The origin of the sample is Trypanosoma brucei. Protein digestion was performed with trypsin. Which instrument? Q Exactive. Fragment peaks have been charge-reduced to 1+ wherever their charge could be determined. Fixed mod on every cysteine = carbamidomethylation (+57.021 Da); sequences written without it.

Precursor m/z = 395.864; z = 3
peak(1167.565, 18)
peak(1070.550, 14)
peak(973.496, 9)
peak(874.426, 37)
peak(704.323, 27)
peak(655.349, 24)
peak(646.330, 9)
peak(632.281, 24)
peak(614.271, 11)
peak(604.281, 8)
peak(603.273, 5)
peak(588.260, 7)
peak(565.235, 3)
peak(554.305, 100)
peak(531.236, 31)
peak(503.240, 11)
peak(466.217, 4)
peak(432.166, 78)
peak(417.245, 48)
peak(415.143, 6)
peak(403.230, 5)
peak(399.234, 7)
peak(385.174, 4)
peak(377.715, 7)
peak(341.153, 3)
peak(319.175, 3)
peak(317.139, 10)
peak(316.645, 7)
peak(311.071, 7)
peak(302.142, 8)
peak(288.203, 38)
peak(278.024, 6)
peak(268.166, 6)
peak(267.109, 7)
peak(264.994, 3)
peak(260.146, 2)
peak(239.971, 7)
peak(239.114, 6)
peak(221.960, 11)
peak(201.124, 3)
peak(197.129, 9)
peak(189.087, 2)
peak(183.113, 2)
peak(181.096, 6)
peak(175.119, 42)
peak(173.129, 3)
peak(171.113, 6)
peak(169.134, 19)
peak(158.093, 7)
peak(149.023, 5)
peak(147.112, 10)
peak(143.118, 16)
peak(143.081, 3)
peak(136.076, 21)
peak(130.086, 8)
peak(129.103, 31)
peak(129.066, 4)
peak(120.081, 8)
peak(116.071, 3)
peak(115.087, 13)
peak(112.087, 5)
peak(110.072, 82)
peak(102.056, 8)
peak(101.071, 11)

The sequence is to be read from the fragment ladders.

The precursor sits at m/z 395.864 with charge 3+, so the neutral mass is 1184.570 Da.

Reading the y ions from the C-terminus, with water plus a proton (19.018) as the start:
y1 175.119: +156.101 = R
y2 288.203: +113.084 = L/I
y3 417.245: +129.042 = E
y4 554.305: +137.060 = H
y5 655.349: +101.044 = T
Remainder from the last y ion to MH+: 530.23 = a gap, left open

In the b series, reading runs from the N-terminus and begins at a proton (1.007):
b2 317.139: +316.132 = a mass that would fit C(+57.02) + R
b3 432.166: +115.027 = D
b4 531.236: +99.070 = V
b5 632.281: +101.045 = T

Reading, N- to C-terminus: [gap 316.132]DVTHELR (unresolved stretches are given as masses). L stands for leucine or isoleucine, which have the same mass.

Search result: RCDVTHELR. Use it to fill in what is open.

RC(+57.02) accounts for the 316.132 gap (calc. 316.132).
Peptide mass: 1184.572 Da (calculated).

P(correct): 99%
Peak assignments:
102.056,Imm-E
110.072,Imm-H
112.087,Imm-R-NH3
158.093,y1-NH3
173.129,internal VT-CO
175.119,y1
183.113,internal VT-H2O
201.124,internal VT
239.114,internal TH
267.109,internal HE
288.203,y2
316.645,b5^2
317.139,b2
319.175,y5-H2O^2
377.715,y6^2
385.174,b6^2
399.234,y3-H2O
415.143,b3-NH3
417.245,y3
432.166,b3
503.240,a4
531.236,b4
554.305,y4
614.271,b5-H2O
632.281,b5
655.349,y5